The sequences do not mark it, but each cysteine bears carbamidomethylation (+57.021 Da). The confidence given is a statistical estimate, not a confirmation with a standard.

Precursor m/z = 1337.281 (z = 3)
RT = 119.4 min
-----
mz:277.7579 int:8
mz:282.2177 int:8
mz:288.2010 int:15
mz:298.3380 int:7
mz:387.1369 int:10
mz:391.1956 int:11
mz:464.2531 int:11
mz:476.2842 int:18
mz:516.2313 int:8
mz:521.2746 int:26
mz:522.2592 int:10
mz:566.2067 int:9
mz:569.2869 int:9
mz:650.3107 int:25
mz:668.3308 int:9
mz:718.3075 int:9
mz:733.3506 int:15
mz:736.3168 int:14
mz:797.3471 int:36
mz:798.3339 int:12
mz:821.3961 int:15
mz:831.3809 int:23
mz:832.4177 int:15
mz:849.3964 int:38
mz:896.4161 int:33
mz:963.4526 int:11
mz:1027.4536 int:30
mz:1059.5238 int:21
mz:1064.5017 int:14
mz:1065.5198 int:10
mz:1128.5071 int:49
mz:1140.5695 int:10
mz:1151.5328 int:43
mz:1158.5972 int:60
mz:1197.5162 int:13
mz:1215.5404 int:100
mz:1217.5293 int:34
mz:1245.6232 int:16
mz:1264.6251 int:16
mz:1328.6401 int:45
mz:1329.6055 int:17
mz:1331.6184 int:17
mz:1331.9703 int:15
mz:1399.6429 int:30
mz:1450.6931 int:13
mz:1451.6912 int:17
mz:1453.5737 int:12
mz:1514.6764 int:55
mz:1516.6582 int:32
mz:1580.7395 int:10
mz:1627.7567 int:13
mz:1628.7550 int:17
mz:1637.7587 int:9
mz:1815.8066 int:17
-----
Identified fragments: 464.2531 y4; 521.2746 y5; 650.3107 y6; 797.3471 y7; 896.4161 y8; 1027.4536 y9; 1128.5071 y10; 1215.5404 y11; 1328.6401 y12; 1399.6429 y13; 1514.6764 y14; 1627.7567 y15; 1815.8066 y17; 849.3964 b8; 1059.5238 b10; 1158.5972 b11; 1245.6232 b12; 1580.7395 b15; 733.3506 y7-CH4SO; 832.4177 y8-CH4SO; 963.4526 y9-CH4SO; 1151.5328 y11-CH4SO; 1197.5162 y11-H2O; 1264.6251 y12-CH4SO; 1064.5017 y20-NH3 2+; 831.3809 b8-H2O; 1140.5695 b11-H2O; 821.3961 a8; 1331.6184 parent-NH3 3+; 569.2869 int(PLVSGD); 1628.7550 y15 isotope
Candidate peptides: {"GILGYSEEPLVSGDYNGNQNSSTIDALSTMVM(ox)EGSMVK": "90%"}
Modified residues: oxidation on M32 | Calculated mass: 4008.8279 Da | Bond coverage: 18 of 37 | From protein: Glyceraldehyde-3-phosphate dehydrogenase (BATR1942_14955, A0ABM5M1G9) | Position in protein: 271-308 | Taxon: Bacillus atrophaeus | Measured neutral mass: 4008.821 Da | Order not shown by the fragments: G1-E8, P9-L10, G13-Y15, N16-S21, S22-T23, S35-K38

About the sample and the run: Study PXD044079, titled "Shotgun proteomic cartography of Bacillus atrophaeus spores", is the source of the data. The sample was sourced from Bacillus atrophaeus ATCC 9372. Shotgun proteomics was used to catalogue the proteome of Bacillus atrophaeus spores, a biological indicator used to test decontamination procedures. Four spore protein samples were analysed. Conditions of this sample: strain: ATCC 9372; material: spores; extract: SDS-PAGE single band, trypsin digest. Peptides were generated by digestion with trypsin. Acquisition instrument: Q Exactive HF.